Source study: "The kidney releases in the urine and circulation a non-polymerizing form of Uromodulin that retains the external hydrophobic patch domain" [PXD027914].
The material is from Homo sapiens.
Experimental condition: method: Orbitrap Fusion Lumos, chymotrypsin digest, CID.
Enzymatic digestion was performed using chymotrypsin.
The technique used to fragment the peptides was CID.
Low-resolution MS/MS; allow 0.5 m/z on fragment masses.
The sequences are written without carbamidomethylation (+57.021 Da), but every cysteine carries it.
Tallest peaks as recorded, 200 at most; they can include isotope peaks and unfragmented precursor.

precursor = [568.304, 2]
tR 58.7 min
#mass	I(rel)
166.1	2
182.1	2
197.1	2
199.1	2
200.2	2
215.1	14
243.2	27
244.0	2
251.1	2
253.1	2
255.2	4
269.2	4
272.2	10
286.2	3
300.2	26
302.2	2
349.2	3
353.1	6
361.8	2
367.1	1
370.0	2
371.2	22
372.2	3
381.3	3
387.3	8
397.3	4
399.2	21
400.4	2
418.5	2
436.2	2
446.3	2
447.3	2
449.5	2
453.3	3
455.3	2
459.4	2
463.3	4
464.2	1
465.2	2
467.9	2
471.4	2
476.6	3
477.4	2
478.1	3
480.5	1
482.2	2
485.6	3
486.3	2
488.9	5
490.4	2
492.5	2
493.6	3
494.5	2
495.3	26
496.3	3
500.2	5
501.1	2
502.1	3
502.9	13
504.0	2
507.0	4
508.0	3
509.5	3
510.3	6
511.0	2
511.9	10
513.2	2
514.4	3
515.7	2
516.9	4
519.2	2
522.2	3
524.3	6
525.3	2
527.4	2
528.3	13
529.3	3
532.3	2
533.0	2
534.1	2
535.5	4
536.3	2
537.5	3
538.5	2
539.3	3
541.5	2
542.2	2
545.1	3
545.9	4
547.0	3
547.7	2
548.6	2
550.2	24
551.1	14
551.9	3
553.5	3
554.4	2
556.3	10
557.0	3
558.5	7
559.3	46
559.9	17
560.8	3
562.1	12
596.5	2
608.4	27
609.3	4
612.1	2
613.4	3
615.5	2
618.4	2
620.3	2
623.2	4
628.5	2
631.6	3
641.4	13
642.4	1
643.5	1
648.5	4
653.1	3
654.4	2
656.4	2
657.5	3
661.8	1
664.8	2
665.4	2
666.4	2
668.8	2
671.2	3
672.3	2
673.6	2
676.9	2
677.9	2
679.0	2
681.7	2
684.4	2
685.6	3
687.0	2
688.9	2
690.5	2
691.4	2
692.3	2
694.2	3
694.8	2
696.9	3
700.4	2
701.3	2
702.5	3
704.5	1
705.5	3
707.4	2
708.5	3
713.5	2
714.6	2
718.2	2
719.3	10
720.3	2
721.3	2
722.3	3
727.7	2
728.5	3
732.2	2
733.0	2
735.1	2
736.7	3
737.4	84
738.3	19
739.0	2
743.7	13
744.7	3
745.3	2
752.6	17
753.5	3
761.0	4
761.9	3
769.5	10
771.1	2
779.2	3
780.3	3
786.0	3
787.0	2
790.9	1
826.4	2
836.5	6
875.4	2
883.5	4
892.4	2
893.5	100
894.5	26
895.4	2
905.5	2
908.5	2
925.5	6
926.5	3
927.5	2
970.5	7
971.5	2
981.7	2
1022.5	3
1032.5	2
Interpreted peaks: 166.1 (y1), 215.1 (a2), 243.2 (b2), 253.1 (y2), 272.2 (a3), 300.2 (b3), 349.2 (y4-18), 371.2 (a4), 381.3 (b4-18), 399.2 (b4), 400.4 (b4 13C), 495.3 (y5), 496.3 (y5 13C), 502.9 (y10-18(2+)), 510.3 (b5-18), 511.9 (y10(2+)), 528.3 (b5), 529.3 (b5 13C), 559.3 (p-18(2+)), 608.4 (y6), 609.3 (y6 13C), 641.4 (b6), 642.4 (b6 13C), 719.3 (y7-18), 737.4 (y7), 738.3 (y7 13C), 769.5 (b7), 836.5 (y8), 883.5 (b9), 893.5 (y9), 894.5 (y9 13C), 970.5 (b10), 971.5 (b10 13C), 1022.5 (y10)
First choice: LEGVEIKGGSF
Estimated probability: 99%
PTMs: none; Theoretical neutral mass: 1134.5921 Da; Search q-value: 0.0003; Source protein: Complement factor B (CFB, P00751); Protein positions: 39-49; Taxon: Homo sapiens; Neutral mass: 1134.593 Da; Cleavage: one end was not made by the enzyme; Order taken from the database: none